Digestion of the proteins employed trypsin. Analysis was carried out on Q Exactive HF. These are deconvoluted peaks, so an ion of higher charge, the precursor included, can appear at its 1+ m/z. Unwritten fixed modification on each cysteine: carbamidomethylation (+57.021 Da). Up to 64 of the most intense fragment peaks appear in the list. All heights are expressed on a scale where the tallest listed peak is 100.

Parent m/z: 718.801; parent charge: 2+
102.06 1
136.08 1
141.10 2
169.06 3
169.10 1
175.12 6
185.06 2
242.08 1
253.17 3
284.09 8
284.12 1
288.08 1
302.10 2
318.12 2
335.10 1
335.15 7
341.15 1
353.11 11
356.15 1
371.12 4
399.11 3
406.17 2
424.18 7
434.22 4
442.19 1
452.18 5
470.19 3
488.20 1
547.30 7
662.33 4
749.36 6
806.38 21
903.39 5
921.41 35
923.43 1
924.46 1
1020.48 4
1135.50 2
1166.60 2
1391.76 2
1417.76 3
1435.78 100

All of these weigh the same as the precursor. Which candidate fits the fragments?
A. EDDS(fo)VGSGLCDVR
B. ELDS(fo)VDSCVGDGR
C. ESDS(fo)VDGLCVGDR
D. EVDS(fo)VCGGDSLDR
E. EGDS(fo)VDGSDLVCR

Final answer: E, EGDS(fo)VDGSDLVCR.

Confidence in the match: good, 90%
Explained peaks:
102.06,a1
169.06,b2-18
175.12,y1
284.09,b3-18
288.08,internal GDS(fo)
302.10,b3
318.12,y2-17
335.15,y2
399.11,b4-18
434.22,y3
547.30,y4
662.33,y5
749.36,y6
806.38,y7
903.39,y8-18
921.41,y8
1020.48,y9
1135.50,y10